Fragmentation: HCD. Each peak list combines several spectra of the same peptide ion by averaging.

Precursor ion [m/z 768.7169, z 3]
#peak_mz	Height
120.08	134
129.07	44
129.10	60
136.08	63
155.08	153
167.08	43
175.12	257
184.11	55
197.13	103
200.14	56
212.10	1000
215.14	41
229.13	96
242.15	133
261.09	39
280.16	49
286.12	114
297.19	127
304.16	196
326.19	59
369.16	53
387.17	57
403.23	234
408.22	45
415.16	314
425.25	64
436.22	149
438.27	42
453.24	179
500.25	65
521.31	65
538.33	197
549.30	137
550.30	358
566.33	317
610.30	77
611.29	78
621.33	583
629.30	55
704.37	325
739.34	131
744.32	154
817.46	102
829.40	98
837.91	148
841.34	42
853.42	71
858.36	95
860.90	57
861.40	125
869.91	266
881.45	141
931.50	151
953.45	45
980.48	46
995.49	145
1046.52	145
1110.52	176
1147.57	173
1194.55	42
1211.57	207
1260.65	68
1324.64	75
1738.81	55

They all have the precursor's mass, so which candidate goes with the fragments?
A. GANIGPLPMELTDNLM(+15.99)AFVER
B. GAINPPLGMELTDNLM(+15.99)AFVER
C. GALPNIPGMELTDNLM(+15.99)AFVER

It's C: GALPNIPGMELTDNLM(+15.99)AFVER.

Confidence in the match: 0.99
Ion assignments:
175.12	y1
304.16	y2
403.23	y3
550.30	y4
621.33	y5
881.45	y7
995.49	y8
1110.52	y9
1211.57	y10
1324.64	y11
1738.81	y15
869.91	y15++
129.07	b2
242.15	b3
453.24	b5
566.33	b6
980.48	b10
704.37	y6-CH4SO
817.46	y7-CH4SO
931.50	y8-CH4SO
1046.52	y9-CH4SO
1147.57	y10-CH4SO
1194.55	y10-NH3
1260.65	y11-CH4SO
837.91	y15-CH4SO++
860.90	y15-H2O++
861.40	y15-NH3++
436.22	b5-NH3
549.30	b6-NH3
425.25	a5
538.33	a6
155.08	PG internal
184.11	PN-CO internal
197.13	LT-H2O internal
212.10	PN internal
215.14	LT internal
261.09	ME internal
286.12	PGM internal
415.16	PGME internal
438.27	LPNI internal
610.30	PNIPGM internal
629.30	PGMELT internal
120.08	imm(F)